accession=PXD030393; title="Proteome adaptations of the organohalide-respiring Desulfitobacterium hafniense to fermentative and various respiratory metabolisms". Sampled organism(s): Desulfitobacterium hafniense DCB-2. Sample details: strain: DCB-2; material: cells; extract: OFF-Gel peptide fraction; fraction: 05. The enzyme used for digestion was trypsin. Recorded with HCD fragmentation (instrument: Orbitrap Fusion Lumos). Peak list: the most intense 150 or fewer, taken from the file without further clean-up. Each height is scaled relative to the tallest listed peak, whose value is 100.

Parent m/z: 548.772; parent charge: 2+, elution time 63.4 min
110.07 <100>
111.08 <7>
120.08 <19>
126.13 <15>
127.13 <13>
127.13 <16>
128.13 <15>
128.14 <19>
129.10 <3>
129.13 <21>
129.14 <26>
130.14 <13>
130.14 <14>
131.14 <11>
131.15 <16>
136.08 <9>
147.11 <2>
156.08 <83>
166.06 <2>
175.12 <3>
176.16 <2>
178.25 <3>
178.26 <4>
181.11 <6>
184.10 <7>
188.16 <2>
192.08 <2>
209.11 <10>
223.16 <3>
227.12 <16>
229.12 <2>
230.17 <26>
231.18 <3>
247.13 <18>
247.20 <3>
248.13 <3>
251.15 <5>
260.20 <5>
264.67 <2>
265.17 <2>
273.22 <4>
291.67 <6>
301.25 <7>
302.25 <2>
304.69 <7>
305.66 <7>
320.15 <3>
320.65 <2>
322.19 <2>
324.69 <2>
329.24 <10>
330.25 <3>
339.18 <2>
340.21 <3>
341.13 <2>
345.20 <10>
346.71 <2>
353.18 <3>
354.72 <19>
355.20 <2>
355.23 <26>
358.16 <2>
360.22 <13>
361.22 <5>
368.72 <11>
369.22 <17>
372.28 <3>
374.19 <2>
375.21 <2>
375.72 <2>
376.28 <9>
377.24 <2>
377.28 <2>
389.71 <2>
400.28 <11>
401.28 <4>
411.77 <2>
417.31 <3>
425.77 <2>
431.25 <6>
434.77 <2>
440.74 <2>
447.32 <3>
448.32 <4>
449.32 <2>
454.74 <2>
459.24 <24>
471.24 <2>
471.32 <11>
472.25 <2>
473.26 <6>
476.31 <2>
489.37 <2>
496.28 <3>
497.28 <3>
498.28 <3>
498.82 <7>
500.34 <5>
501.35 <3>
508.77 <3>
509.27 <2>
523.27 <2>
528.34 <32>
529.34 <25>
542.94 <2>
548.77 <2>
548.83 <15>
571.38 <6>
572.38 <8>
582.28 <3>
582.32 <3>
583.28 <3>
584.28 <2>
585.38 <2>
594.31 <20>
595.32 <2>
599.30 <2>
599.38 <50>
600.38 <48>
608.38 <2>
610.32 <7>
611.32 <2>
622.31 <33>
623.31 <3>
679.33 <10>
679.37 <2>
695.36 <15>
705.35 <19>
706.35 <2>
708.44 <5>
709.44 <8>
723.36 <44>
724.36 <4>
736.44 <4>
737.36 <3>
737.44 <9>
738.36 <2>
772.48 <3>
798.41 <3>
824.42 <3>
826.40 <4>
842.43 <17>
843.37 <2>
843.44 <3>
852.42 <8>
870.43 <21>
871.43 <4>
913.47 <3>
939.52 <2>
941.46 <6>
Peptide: [TMT6plex]-DNYTFAH (0.98)
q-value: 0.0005; Organism: Desulfitobacterium hafniense; Measured neutral mass: 1095.529 Da
Peak labels:
110.07	imm H
111.08	imm H+i
120.08	imm F
126.13	reporter
127.13	reporter
127.13	reporter
128.13	reporter
128.14	reporter
129.13	reporter
129.14	reporter
130.14	reporter
130.14	reporter
131.14	reporter
131.15	reporter
136.08	imm Y
156.08	y(1)
209.11	y(2)-H2O
227.12	y(2)
230.17	tag ion
231.18	tag ion+i
345.20	b(1)
374.19	y(3)
431.25	a(2)
459.24	b(2)
548.77	prec²⁺
594.31	a(3)
595.32	a(3)+i
622.31	b(3)
623.31	b(3)+i
695.36	a(4)
705.35	b(4)-H2O
706.35	b(4)-H2O+i
723.36	b(4)
724.36	b(4)+i
842.43	a(5)
843.44	a(5)+i
852.42	b(5)-H2O
870.43	b(5)
871.43	b(5)+i
913.47	a(6)
941.46	b(6)